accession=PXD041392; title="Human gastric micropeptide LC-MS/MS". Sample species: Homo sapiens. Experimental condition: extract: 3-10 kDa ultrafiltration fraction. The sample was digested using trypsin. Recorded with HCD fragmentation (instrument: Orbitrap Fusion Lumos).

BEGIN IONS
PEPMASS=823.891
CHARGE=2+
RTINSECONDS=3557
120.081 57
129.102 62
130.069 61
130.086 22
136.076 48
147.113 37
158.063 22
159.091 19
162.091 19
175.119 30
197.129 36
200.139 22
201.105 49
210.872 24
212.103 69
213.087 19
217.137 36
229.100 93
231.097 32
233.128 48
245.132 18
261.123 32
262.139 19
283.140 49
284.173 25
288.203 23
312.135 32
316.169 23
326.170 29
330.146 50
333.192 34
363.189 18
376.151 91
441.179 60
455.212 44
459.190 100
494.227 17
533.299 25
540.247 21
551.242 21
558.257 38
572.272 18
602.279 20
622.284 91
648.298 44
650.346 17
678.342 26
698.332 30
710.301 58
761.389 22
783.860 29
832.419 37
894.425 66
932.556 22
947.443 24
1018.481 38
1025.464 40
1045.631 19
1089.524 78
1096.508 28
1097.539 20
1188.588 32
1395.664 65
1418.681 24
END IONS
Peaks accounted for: y1+ = 147.113 | y2+ = 333.192 | y5+ = 648.298 | y6+ = 761.389 | y7+ = 832.419 | y8+ = 947.443 | y9+ = 1018.481 | y10+ = 1089.524 | y11+ = 1188.588 | y13+ = 1418.681 | b1+ = 158.063 | b2+ = 229.100 | b3+ = 330.146 | b4+ = 459.190 | b5+ = 558.257 | y1-H2O+ = 129.102 | y1-NH3+ = 130.086 | y2-NH3+ = 316.169 | b3-H2O+ = 312.135 | b4-H2O+ = 441.179 | b5-H2O+ = 540.247 | a1+ = 130.069 | a2+ = 201.105 | immonium W = 159.091
Putative peptide: [Delta:H(2)C(2)]-MATEVAADALGEEWK
Probability: 0.85
PTMs: an acetaldehyde adduct on the N-terminus
Calculated mass: 1645.7658 Da
Intensity explained: 42%
Bonds covered: 12 of 14
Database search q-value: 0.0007
Protein: Small ribosomal subunit protein eS6 (RPS6, P62753)
Location: 32-46
Observed mass: 1645.767 Da
Order not fixed by the main ion series: G11-E13